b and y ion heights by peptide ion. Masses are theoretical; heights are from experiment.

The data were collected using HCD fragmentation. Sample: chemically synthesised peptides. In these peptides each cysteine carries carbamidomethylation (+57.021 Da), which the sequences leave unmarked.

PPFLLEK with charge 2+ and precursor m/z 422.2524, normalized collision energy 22
147.113 | 22 <y1>
195.113 | 4 <b2>
276.155 | 5 <y2>
325.200 | 1 <y5²⁺>
342.181 | 2 <b3>
373.726 | 58 <y6²⁺>
389.239 | 4 <y3>
455.265 | 7 <b4>
502.324 | 3 <y4>
568.349 | 14 <b5>
649.392 | 15 <y5>
697.392 | 36 <b6>
746.445 | 100 <y6>

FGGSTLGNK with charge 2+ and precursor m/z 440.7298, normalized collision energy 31
147.113 | 14 <y1>
205.097 | 26 <b2>
261.156 | 9 <y2>
262.119 | 5 <b3>
318.177 | 19 <y3>
431.261 | 11 <y4>
532.309 | 11 <y5>
619.341 | 9 <y6>
676.362 | 46 <y7>
733.384 | 100 <y8>

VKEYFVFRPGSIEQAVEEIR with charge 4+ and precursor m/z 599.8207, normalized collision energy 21
175.119 | 5 <y1>
228.171 | 2 <b2>
273.648 | 2 <y4²⁺>
288.203 | 6 <y2>
323.182 | 27 <y5²⁺>
358.701 | 8 <y6²⁺>
383.710 | 2 <b6²⁺>
417.246 | 19 <y3>
422.730 | 10 <y7²⁺>
487.251 | 4 <y8²⁺>
518.277 | 20 <b13³⁺>
535.295 | 7 <b8²⁺>
546.288 | 100 <y4>
560.963 | 22 <b14³⁺>
584.642 | 46 <b15³⁺>
617.665 | 6 <b16³⁺>
645.357 | 62 <y5>
655.848 | 15 <b11²⁺>
667.345 | 3 <b5>
712.390 | 53 <b12²⁺>
716.394 | 40 <y6>
766.402 | 3 <y19³⁺>
766.413 | 3 <b6>
776.912 | 66 <b13²⁺>
840.941 | 60 <b14²⁺>
844.452 | 12 <y7>
876.459 | 93 <b15²⁺>
925.994 | 8 <b16²⁺>
990.515 | 3 <b17²⁺>

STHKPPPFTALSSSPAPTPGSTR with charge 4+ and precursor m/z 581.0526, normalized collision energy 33
175.119 | 12 <y1>
189.087 | 2 <b2>
259.140 | 29 <y5²⁺>
326.146 | 7 <b3>
358.190 | 23 <y7²⁺>
420.220 | 16 <y4>
442.235 | 4 <y9²⁺>
454.241 | 14 <b4>
497.261 | 7 <b9²⁺>
517.273 | 100 <y5>
532.780 | 44 <b10²⁺>
551.294 | 6 <b5>
572.783 | 6 <y12²⁺>
589.322 | 29 <b11²⁺>
618.321 | 16 <y6>
632.838 | 17 <b12²⁺>
676.354 | 4 <b13²⁺>
715.368 | 83 <y15²⁺>
715.373 | 83 <y7>
716.364 | 30 <b22³⁺>
719.870 | 7 <b14²⁺>
768.396 | 4 <b15²⁺>
786.410 | 8 <y8>
803.915 | 6 <b16²⁺>
883.463 | 6 <y9>
892.468 | 6 <b8>

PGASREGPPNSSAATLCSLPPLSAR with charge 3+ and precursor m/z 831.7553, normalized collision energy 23
155.081 | 1 <b2>
175.119 | 2 <y1>
226.119 | 2 <b3>
246.156 | 2 <y2>
272.166 | 1 <y5²⁺>
313.151 | 1 <b4>
320.692 | 18 <y6²⁺>
333.188 | 4 <y3>
377.235 | 1 <y7²⁺>
446.272 | 1 <y4>
469.252 | 3 <b5>
482.236 | 1 <b10²⁺>
500.766 | 2 <y9²⁺>
525.752 | 3 <b11²⁺>
543.325 | 6 <y5>
557.308 | 1 <y10²⁺>
569.268 | 4 <b12²⁺>
598.294 | 2 <b6>
604.786 | 11 <b13²⁺>
640.378 | 100 <y6>
643.350 | 1 <y12²⁺>
655.316 | 4 <b7>
690.829 | 21 <b15²⁺>
747.371 | 17 <b16²⁺>
752.369 | 1 <b8>
753.462 | 11 <y7>
827.386 | 14 <b17²⁺>
840.494 | 25 <y8>
870.902 | 12 <b18²⁺>
927.444 | 29 <b19²⁺>
963.464 | 3 <b10>
975.971 | 2 <b20²⁺>
1000.524 | 40 <y9>
1050.496 | 2 <b11>
1081.039 | 2 <b22²⁺>
1113.609 | 11 <y10>
1137.528 | 2 <b12>
1198.603 | 1 <y24²⁺>
1208.565 | 4 <b13>
1214.656 | 11 <y11>
1279.603 | 5 <b14>
1285.693 | 5 <y12>
1356.730 | 1 <y13>
1380.650 | 3 <b15>
1493.734 | 2 <b16>
1853.881 | 2 <b19>